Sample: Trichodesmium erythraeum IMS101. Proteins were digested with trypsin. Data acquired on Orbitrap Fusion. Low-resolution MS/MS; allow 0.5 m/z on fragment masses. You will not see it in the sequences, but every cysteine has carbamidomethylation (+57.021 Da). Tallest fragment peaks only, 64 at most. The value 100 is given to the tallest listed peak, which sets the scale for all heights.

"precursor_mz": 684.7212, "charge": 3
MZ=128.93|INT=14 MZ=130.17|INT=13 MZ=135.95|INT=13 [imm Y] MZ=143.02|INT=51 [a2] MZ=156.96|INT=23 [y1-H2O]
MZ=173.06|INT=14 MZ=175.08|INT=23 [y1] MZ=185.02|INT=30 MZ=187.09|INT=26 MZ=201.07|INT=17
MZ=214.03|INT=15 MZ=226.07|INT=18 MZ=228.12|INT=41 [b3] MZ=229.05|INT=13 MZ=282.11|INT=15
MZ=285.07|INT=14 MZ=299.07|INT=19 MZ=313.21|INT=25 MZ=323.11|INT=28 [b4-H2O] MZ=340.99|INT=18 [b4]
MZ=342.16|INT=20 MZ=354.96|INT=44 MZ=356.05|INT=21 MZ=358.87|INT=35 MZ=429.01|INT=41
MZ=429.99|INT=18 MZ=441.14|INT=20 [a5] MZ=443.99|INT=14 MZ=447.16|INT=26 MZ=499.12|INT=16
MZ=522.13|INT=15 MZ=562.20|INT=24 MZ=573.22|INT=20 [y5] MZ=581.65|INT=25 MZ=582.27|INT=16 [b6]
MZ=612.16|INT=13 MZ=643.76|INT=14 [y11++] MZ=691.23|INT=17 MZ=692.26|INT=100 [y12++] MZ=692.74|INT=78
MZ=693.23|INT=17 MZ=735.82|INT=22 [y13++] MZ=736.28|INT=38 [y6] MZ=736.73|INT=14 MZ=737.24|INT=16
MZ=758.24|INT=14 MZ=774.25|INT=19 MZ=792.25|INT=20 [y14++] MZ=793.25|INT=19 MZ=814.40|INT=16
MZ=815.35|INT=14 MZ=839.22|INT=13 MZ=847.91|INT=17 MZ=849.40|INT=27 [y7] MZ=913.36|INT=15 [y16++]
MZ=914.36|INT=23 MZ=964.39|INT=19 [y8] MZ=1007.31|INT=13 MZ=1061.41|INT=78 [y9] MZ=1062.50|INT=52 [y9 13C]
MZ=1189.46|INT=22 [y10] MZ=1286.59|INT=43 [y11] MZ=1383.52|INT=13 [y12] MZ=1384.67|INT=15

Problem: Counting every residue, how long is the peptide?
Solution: Peptide length = 19 residues.

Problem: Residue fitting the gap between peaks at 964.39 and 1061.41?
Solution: The difference is 97.02, which corresponds to proline (P), residue mass 97.05.

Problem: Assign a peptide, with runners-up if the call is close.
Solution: GIGLQISPPKPDIYVLADR
Confidence: 0.99

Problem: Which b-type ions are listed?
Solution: b3, b4 and b6.